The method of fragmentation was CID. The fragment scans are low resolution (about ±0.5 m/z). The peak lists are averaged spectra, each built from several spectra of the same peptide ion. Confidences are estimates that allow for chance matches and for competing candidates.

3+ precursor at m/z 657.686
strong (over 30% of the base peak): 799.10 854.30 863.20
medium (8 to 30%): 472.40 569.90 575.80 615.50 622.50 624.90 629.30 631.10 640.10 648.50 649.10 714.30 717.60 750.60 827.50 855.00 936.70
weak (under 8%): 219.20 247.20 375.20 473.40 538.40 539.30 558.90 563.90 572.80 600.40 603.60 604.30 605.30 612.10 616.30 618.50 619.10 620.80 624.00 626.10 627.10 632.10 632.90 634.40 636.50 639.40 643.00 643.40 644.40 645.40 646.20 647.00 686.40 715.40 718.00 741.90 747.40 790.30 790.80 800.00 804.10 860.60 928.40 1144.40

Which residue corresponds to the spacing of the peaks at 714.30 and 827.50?
The peaks are 113.20 apart, matching leucine or isoleucine (L/I) with residue mass 113.08.

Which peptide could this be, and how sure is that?
VFQYINEHIINQPSLR 0.99

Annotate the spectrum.
y4 (472.40), y5 (600.40), y6 (714.30), y7 (827.50), y12^2+ (717.60), y14^2+ (863.20), y14^3+ (575.80), y15^2+ (936.70), y15^3+ (624.90), b2 (247.20), b4 (538.40), b9^2+ (572.80), b10^2+ (629.30), b11^2+ (686.40), b12^2+ (750.60), b5-17 (634.40), b6-18 (747.40), a2 (219.20), y13^2+ or b13^2+ (799.10), y4 M+1 (473.40), y6 M+1 (715.40)

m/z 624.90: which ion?
The annotation at m/z 624.90 is y15^3+, which stands for the last 15 residues (FQYINEHIINQPSLR), charge 3+.

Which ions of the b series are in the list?
b2, b4, b9, b10, b11 and b12.

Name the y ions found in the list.
y4, y5, y6, y7, y12, y14 and y15.

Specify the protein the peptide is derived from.
Vacuolar protein sorting-associated protein 35 (vps35, O74552), residues 408 to 423.